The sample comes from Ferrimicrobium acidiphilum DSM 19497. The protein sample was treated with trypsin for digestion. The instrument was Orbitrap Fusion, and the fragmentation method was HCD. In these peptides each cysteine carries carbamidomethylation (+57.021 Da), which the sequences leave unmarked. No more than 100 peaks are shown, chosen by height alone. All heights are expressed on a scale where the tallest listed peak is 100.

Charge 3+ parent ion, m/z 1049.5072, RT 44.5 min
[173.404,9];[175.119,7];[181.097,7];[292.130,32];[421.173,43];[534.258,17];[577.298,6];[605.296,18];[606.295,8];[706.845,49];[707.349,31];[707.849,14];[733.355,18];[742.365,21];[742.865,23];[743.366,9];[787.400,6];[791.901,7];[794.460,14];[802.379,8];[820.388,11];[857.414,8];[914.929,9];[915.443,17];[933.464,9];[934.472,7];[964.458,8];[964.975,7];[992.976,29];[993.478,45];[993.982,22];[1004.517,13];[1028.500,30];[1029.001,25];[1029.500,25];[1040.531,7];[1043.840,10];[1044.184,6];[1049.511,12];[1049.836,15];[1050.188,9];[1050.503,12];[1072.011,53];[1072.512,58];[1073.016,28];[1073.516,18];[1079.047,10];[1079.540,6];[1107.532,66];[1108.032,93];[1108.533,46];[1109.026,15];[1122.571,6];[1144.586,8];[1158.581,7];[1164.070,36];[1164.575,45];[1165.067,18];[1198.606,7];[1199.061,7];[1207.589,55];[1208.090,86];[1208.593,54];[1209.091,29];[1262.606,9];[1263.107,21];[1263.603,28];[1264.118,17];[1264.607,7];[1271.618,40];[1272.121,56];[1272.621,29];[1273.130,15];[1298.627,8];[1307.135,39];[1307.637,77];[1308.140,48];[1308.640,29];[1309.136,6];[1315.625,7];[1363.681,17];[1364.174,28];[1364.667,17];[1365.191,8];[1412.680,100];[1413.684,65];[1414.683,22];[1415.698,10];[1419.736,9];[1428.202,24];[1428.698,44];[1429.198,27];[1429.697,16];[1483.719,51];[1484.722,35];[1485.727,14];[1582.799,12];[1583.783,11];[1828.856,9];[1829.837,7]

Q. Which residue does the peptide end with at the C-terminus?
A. Arginine, R.

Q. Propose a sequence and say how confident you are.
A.
1) YQELAQSLASAGVDMVAPSGMMDHQVAAIR (99%)

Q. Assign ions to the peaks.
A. 175.119 [y1], 292.130 [b2], 421.173 [b3], 534.258 [b4], 577.298 [a5], 605.296 [b5], 606.295 [b5 isotope], 706.845 [y13 2+], 707.349 [y13 2+ isotope], 707.849 [y13 2+ 2nd isotope], 733.355 [b6], 742.365 [y14 2+], 742.865 [y14 2+ isotope], 743.366 [y14 2+ 2nd isotope], 791.901 [y15 2+], 794.460 [y7], 802.379 [b7-H2O], 820.388 [b7], 857.414 [y16 2+], 914.929 [y17 2+], 933.464 [b8], 934.472 [b8 isotope], 964.458 [y18 2+], 992.976 [y19 2+], 993.478 [y19 2+ isotope], 993.982 [y19 2+ 2nd isotope], 1004.517 [b9], 1028.500 [y20 2+], 1029.001 [y20 2+ isotope], 1029.500 [y20 2+ 2nd isotope], 1040.531 [y9], 1049.511 [prec 3+], 1049.836 [prec 3+ isotope], 1072.011 [y21 2+], 1072.512 [y21 2+ isotope], 1073.016 [y21 2+ 2nd isotope], 1073.516 [y21 2+ 3rd isotope], 1107.532 [y22 2+], 1108.032 [y22 2+ isotope], 1108.533 [y22 2+ 2nd isotope], 1109.026 [y22 2+ 3rd isotope], 1164.070 [y23 2+], 1164.575 [y23 2+ isotope], 1165.067 [y23 2+ 2nd isotope], 1207.589 [y24 2+], 1208.090 [y24 2+ isotope], 1208.593 [y24 2+ 2nd isotope], 1209.091 [y24 2+ 3rd isotope], 1262.606 [y25-H2O 2+], 1263.107 [y25-NH3 2+], 1263.603 [y25-NH3 2+ isotope], 1271.618 [y25 2+], 1272.121 [y25 2+ isotope], 1272.621 [y25 2+ 2nd isotope], 1273.130 [y25 2+ 3rd isotope], 1298.627 [y26-NH3 2+], 1307.135 [y26 2+], 1307.637 [y26 2+ isotope], 1308.140 [y26 2+ 2nd isotope], 1308.640 [y26 2+ 3rd isotope], 1315.625 [y12], 1363.681 [y27 2+], 1364.174 [y27 2+ isotope], 1364.667 [y27 2+ 2nd isotope], 1412.680 [y13], 1413.684 [y13 isotope], 1414.683 [y13 2nd isotope], 1415.698 [y13 3rd isotope], 1428.202 [y28 2+], 1428.698 [y28 2+ isotope], 1429.198 [y28 2+ 2nd isotope], 1429.697 [y28 2+ 3rd isotope], 1483.719 [y14], 1484.722 [y14 isotope], 1485.727 [y14 2nd isotope], 1582.799 [y15], 1828.856 [y17]

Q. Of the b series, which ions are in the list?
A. b2, b3, b4, b5, b6, b7, b8 and b9.

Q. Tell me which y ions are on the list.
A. y1, y7, y9, y12, y13, y14, y15, y16, y17, y18, y19, y20, y21, y22, y23, y24, y25, y26, y27 and y28.